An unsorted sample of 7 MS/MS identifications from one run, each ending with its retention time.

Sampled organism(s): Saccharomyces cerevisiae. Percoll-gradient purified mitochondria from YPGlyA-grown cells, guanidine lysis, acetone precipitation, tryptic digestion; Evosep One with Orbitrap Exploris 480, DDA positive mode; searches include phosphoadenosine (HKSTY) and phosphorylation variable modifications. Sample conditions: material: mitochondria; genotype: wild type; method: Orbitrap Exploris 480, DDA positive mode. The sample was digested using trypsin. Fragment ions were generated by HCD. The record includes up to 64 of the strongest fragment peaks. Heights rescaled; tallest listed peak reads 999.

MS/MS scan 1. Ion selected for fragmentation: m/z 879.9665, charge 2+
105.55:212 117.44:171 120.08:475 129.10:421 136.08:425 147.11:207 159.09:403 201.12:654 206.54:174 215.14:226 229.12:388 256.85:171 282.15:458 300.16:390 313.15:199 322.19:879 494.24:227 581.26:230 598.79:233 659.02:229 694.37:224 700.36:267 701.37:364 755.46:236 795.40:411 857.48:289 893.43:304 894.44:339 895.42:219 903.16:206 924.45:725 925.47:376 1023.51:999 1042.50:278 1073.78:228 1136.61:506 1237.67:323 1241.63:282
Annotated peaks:
mz,ion
120.08,immonium F
313.15,PNT internal
322.19,y2
494.24,y4
581.26,y5
694.37,y6
795.40,y7
924.45,y8
1023.51,y9
1136.61,y10
1237.67,y11
Leading candidate: [Gln->pyro-Glu]-QKAPNTLVETLSGDFR, probability 90%
tR = 70.9 min

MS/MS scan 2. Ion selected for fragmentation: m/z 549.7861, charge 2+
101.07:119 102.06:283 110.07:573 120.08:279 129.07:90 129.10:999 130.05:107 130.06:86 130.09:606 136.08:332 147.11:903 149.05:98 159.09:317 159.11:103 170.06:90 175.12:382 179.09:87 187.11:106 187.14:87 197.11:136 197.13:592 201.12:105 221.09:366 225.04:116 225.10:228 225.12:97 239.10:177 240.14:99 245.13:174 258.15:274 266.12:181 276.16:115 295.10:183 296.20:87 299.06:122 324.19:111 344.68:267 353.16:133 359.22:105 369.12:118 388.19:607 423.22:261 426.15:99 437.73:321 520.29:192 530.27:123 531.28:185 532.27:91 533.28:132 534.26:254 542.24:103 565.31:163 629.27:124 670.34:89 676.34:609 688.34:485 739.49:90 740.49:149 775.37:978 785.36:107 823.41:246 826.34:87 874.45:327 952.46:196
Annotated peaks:
mz,ion
101.07,immonium Q
102.06,immonium E
110.07,immonium H
120.08,immonium F
129.10,y1-H2O
130.09,y1-NH3
147.11,y1
159.11,VS-CO internal
187.11,VS internal
197.13,a2
225.10,SH internal
225.12,b2
258.15,y2-H2O
266.12,HQ internal
276.16,y2
296.20,a3
324.19,b3
344.68,y5++
353.16,SHQ internal
388.19,y6++
423.22,y3
437.73,y7++
530.27,b5-H2O
533.28,y4-H2O
534.26,y4-NH3
542.24,HQFE internal
670.34,y5-H2O
676.34,b6
688.34,y5
775.37,y6
823.41,b7
874.45,y7
952.46,b8
Leading candidate: [Gln->pyro-Glu]-QIVSHQFEK, probability 99%
tR = 27.2 min

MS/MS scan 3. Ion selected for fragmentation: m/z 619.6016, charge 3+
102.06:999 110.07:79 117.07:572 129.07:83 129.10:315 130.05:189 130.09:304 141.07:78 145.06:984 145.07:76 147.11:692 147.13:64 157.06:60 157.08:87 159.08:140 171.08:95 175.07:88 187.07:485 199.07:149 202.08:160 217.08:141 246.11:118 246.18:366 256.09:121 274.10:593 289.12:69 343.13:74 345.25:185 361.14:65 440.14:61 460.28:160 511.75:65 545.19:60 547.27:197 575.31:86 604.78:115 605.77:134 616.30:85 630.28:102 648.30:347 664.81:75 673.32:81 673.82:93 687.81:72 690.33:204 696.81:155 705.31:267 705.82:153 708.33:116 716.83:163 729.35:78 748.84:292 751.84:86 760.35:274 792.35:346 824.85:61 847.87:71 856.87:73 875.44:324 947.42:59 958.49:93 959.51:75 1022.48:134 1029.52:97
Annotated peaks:
mz,ion
102.06,immonium E
117.07,a2
129.10,y1-H2O
130.09,y1-NH3
145.06,b2
147.11,y1
157.06,SS-H2O internal
159.08,GE-CO internal
175.07,SS internal
187.07,GE internal
199.07,ES-H2O internal
202.08,SN internal
217.08,ES internal
246.11,a3
246.18,y2
256.09,b3-H2O
274.10,b3
289.12,SSN internal
343.13,b4-H2O
345.25,y3
361.14,b4
460.28,y4
511.75,y9++
545.19,b6-NH3
547.27,y10++
575.31,y5
604.78,y11++
616.30,y12-CH4SO++
648.30,y12++
673.32,y13-CH4SO++
673.82,y13-CH4SO++ isotope
690.33,y6
696.81,y13-NH3++
705.31,y13++
716.83,y14-CH4SO++
748.84,y14++
760.35,y15-CH4SO++
792.35,y15++
847.87,y16-H2O++
856.87,y16++
875.44,y8
958.49,y9-CH4SO
1022.48,y9
1029.52,y10-CH4SO
Leading candidate: SGESSNSDAM[Oxidation]GKDDDVVK, probability 99%
tR = 6.3 min

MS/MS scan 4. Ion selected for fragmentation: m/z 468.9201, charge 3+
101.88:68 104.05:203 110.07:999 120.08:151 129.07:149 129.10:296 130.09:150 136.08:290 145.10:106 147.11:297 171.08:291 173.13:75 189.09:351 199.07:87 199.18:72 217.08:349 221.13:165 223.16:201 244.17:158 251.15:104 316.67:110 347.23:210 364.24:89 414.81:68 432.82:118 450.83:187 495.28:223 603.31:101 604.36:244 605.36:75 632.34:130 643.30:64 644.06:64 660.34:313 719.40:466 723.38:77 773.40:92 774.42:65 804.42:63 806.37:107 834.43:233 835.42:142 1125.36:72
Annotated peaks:
mz,ion
104.05,immonium M
110.07,immonium H
129.10,y1-H2O
130.09,y1-NH3
147.11,y1
223.16,a2
251.15,b2
316.67,b5++
364.24,b3
495.28,b4
603.31,y6
632.34,b5
660.34,y7
Leading candidate: HIIMHIGPTNSGK, probability 99%
tR = 17.0 min

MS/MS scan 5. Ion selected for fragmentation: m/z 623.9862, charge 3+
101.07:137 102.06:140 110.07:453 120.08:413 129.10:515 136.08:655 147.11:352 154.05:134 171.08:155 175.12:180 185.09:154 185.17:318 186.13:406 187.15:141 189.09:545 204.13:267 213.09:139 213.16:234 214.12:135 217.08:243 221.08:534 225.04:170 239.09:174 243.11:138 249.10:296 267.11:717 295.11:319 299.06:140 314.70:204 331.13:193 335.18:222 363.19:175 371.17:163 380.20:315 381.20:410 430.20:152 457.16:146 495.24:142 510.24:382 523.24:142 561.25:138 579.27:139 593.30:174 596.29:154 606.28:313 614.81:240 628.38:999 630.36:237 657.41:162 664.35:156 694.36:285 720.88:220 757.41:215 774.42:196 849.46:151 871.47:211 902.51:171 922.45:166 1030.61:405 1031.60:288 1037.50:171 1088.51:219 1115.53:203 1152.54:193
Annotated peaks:
mz,ion
102.06,immonium E
110.07,immonium H
129.10,y1-H2O
147.11,y1
186.13,y2-H2O
189.09,a2
204.13,y2
217.08,b2
331.13,b3
335.18,y3
430.20,b4
596.29,b12-NH3++
614.81,y12++
664.35,y13++
720.88,y14++
1115.53,y11
Leading candidate: SENVIVLGHDGSVVEMGK, probability 99%
tR = 43.3 min

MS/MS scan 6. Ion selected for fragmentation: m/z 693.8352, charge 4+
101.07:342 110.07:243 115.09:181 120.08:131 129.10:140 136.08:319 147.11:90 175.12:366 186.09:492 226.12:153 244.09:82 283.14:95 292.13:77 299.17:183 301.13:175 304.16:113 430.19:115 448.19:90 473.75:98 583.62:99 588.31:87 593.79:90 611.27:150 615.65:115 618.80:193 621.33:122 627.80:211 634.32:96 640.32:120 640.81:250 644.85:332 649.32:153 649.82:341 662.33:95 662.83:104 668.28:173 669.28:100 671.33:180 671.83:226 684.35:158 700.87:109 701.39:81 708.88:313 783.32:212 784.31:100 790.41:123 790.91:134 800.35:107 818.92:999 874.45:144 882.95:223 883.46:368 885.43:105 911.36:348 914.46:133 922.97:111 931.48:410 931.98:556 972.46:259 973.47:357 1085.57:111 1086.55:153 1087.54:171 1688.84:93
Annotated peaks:
mz,ion
101.07,immonium Q
110.07,immonium H
120.08,immonium F
136.08,immonium Y
175.12,y1
186.09,QG internal
226.12,QP internal
244.09,DQ internal
283.14,PQG internal
301.13,b2
430.19,b3-H2O
448.19,b3
473.75,y7++
588.31,y9++
611.27,b4
618.80,y20++++
621.33,y15+++
644.85,y10++
668.28,b5
708.88,y11++
783.32,b6
790.41,y12++
790.91,y12++ isotope
818.92,y13++
874.45,y14-NH3++
882.95,y14++
883.46,y14++ isotope
911.36,b7
922.97,y15-NH3++
931.48,y15++
931.98,y15++ isotope
Leading candidate: HYFYGDQPQGYQLTQHYRPFAR, probability 99%
tR = 40.0 min

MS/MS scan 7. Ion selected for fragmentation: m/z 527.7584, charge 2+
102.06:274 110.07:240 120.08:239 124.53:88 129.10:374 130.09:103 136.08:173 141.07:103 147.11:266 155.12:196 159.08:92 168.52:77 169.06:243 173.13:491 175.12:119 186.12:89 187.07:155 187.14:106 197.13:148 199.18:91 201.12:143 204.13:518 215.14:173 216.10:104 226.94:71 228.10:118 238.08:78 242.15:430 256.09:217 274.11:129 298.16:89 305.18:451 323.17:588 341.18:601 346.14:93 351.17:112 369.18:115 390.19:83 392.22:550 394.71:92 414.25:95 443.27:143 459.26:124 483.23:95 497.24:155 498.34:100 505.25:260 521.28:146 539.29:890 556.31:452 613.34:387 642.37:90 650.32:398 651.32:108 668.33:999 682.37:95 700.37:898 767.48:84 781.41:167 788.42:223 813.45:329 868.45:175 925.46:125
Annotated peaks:
mz,ion
102.06,a1
120.08,immonium F
129.10,y1-H2O
130.09,y1-NH3
147.11,y1
159.08,a2
169.06,b2-H2O
173.13,SI-CO internal
186.12,y2-H2O
187.07,b2
201.12,SI internal
204.13,y2
256.09,b3-H2O
274.11,b3
305.18,y3
369.18,b4-H2O
392.22,y4
521.28,y5-H2O
539.29,y5
650.32,y6-H2O
668.33,y6
781.41,y7
868.45,y8
925.46,y9
Leading candidate: EGSIEFSTGK, probability 99%
Probably mixed in: GAILSGPPGTGK (2+, m/z 527.80): b3 242.15, y5 459.26, y6 556.31, y7 613.34, y8 700.37, y9 813.45
tR = 23.7 min